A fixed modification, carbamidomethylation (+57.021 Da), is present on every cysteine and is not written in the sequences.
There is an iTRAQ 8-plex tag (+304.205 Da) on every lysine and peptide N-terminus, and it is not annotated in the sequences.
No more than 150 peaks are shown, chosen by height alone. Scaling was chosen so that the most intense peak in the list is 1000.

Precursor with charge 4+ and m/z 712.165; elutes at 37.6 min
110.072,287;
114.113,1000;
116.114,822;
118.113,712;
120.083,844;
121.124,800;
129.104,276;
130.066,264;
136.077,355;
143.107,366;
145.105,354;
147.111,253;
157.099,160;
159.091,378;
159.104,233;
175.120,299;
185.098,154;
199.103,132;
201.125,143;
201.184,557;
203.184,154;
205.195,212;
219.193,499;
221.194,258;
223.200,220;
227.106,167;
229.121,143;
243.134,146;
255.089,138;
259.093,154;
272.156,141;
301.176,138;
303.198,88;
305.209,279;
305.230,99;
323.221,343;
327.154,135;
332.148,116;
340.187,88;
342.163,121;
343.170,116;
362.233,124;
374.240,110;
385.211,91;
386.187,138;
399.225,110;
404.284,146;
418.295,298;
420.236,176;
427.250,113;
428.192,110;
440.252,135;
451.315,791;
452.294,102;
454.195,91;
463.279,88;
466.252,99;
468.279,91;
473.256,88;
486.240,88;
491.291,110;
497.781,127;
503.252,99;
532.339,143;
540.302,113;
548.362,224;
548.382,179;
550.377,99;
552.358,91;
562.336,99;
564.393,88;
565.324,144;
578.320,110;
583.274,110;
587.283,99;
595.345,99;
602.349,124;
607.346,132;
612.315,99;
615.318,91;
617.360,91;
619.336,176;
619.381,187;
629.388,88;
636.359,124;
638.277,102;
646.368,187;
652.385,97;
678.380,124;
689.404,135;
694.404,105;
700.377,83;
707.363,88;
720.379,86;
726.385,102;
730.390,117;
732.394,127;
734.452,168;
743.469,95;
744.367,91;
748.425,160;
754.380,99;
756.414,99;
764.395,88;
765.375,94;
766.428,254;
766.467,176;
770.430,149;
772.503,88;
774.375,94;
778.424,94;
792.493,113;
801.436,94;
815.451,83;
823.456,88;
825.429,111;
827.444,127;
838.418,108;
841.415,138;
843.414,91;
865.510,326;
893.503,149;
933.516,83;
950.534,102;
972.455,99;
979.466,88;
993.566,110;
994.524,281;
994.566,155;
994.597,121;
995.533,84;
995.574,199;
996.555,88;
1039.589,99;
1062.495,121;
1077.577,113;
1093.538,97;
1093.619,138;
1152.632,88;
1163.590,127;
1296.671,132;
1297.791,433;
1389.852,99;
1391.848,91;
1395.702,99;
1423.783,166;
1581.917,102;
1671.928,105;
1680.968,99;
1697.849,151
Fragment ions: 451.315 y1 +K; 1297.791 y6; 734.452 y8(2+) +GL; 418.295 b1 +I; 532.339 b2 +N; 619.381 b3 +S; 766.428 b4 +F; 865.510 b5 +V; 994.566 b6 +E; 1093.619 b7 +V; 548.362 y4-18(2+); 602.349 b3-17; 748.425 b4-18; 114.113 reporter; 116.114 reporter; 118.113 reporter
Match: INSFVEVAVDGLPSETKK 99%
PTMs: only the fixed ones | Formula: C107[13C]21H213N30[15N]3O38 | Calculated mass: 2844.6365 Da | Share of listed intensity explained: 22% | Cleavages seen: 10 of 17 | Protein: E3 ubiquitin-protein ligase (WWP2, A0ABI7WB44) | Position in protein: 38-55 | Species: Felis catus | Measured neutral mass: 2844.631 Da

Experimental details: The sample was taken from Felis catus. Proteins were proteolysed with trypsin. The data come from TripleTOF 5600.